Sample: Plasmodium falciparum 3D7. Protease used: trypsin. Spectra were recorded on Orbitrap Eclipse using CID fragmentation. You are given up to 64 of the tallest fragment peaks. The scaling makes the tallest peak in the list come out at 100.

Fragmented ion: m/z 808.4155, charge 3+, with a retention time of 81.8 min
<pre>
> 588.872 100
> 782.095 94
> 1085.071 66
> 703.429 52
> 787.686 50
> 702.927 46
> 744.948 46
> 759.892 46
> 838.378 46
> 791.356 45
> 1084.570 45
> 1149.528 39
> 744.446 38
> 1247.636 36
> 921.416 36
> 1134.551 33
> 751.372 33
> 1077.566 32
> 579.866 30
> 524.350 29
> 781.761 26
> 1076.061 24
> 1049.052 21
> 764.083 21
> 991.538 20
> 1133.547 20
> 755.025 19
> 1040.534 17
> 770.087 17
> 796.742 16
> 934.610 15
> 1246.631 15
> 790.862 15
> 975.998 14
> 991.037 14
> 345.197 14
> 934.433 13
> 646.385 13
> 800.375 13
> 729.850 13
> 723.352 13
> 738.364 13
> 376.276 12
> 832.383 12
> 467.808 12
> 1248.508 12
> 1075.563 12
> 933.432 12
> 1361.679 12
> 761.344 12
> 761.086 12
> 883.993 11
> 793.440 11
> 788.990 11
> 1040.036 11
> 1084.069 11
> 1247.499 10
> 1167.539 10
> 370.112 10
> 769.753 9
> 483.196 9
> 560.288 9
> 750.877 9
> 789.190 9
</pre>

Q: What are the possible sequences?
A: (+229.16)-DNTYDT(+79.97)LDELSNK(+229.16)K(+229.16) (almost certain)

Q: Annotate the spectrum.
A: y1 at 376.276 | y4 at 934.610 | y4^2 at 467.808 | y5^2 at 524.350 | y6^2 at 588.872 | y7^2 at 646.385 | y8^2 at 702.927 | y9^2 at 793.440 | b1 at 345.197 | b3 at 560.288 | b4 at 723.352 | b5 at 838.378 | b8 at 1247.499 | y6-H2O^2 at 579.866 | y9-H3PO4^2 at 744.446 | y13-H3PO4^2 at 991.037 | b6-H3PO4 at 921.416 | b8-H3PO4 at 1149.528 | y8^2 M+1 at 703.429 | y9-H3PO4^2 M+1 at 744.948 | y13-H3PO4^2 M+1 at 991.538 | b8 M+1 at 1248.508

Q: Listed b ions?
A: b1, b3, b4, b5 and b8.

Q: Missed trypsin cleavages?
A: The missed-cleavage count is 1, with no cut after K13.

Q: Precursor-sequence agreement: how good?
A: m/z calculated: 808.4152. Resulting error: +0.4 ppm.

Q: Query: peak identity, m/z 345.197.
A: The m/z 345.197 peak is b1, meaning the first residue (D), charge 1+.